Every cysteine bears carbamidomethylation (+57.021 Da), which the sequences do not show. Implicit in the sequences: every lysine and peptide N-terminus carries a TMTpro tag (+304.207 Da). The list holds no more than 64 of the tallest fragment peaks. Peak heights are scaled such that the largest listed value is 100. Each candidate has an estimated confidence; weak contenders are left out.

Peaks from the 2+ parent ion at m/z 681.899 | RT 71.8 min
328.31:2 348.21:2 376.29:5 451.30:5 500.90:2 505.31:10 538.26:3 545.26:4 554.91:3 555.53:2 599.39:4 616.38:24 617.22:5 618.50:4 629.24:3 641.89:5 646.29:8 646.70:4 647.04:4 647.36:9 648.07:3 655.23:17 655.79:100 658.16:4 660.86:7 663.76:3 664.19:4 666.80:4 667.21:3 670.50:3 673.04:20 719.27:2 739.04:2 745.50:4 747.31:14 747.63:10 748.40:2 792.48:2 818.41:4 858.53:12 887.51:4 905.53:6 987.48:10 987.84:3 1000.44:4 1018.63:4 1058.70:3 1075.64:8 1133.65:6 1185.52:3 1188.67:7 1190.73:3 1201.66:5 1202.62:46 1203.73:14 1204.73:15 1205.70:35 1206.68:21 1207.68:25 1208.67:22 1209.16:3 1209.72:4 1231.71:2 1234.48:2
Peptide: AELEASIGLR
ID confidence: near certain
Competing matches: -
Calculated mass: 1361.7839 Da | Explained intensity: 26% | Stretches of unproven order: none
What each peak is: y3-NH3 = 328.31, a1 = 348.21, b1 = 376.29, b2 = 505.31, y5 = 545.26, y6-NH3 = 599.39, y6 = 616.38, y6 isotope = 617.22, b3 = 618.50, precursor-H2O 2+ = 673.04, y7 = 745.50, b4 = 747.31, b5 = 818.41, y8 = 858.53, b6-H2O = 887.51, b6 = 905.53, y9 = 987.48, b7 = 1018.63, b8 = 1075.64, b9 = 1188.67

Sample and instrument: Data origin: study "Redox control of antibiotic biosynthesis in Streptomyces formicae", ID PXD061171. Sample species: Streptomyces formicae. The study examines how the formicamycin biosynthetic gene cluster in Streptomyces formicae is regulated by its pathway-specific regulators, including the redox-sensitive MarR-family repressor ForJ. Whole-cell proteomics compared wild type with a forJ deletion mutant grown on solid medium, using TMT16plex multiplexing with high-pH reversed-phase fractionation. Sample details: material: whole-cell biomass; medium: SFM agar; time: 5 days growth. The peptides result from digestion with trypsin. For these measurements the instrument was Orbitrap Eclipse and fragmentation was done by CID. Fragment tolerance: 0.5 m/z.